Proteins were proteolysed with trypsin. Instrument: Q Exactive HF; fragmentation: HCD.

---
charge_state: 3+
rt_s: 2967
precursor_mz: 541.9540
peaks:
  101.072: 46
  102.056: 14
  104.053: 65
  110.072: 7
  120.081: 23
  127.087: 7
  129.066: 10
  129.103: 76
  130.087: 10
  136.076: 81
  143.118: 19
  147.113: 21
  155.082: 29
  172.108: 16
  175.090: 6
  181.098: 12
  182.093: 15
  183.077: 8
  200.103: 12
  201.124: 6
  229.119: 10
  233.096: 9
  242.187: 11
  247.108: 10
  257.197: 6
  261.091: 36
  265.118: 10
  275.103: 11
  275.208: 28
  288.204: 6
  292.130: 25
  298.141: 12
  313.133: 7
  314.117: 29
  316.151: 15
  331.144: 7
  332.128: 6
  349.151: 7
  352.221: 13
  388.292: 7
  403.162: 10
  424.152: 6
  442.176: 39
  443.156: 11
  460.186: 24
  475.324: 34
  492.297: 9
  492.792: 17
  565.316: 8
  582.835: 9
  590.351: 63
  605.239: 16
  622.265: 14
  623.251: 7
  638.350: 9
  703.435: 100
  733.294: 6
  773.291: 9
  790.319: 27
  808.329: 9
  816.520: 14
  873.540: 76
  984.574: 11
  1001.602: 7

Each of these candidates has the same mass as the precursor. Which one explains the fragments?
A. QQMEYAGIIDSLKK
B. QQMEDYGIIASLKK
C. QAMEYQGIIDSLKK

Answer: C
Matched b and y ions: 10 for A, 4 for B and 16 for C.

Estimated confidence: confident, 99%
Explained peaks: 101.072 a1, 102.056 immonium E, 104.053 immonium M, 129.103 y1-H2O, 130.087 y1-NH3, 136.076 immonium Y, 147.113 y1, 172.108 a2, 182.093 b2-H2O, 183.077 b2-NH3, 200.103 b2, 201.124 SL internal, 229.119 ID internal, 233.096 ME-CO internal, 242.187 LK internal, 257.197 y2-H2O, 261.091 ME internal, 275.208 y2, 292.130 YQ internal, 298.141 IDS-H2O internal, 313.133 b3-H2O, 314.117 b3-NH3, 316.151 IDS internal, 331.144 b3, 332.128 AME internal, 349.151 YQG internal, 352.221 y6(2+), 388.292 y3, 424.152 MEY internal, 442.176 b4-H2O, 443.156 b4-NH3, 460.186 b4, 475.324 y4, 492.297 y9-H2O(2+), 492.792 y9-NH3(2+), 582.835 y10(2+), 590.351 y5, 605.239 b5-H2O, 623.251 b5, 638.350 y11-H2O(2+), 703.435 y6, 733.294 b6-H2O, 790.319 b7-H2O, 808.329 b7, 816.520 y7, 873.540 y8, 984.574 y9-NH3, 1001.602 y9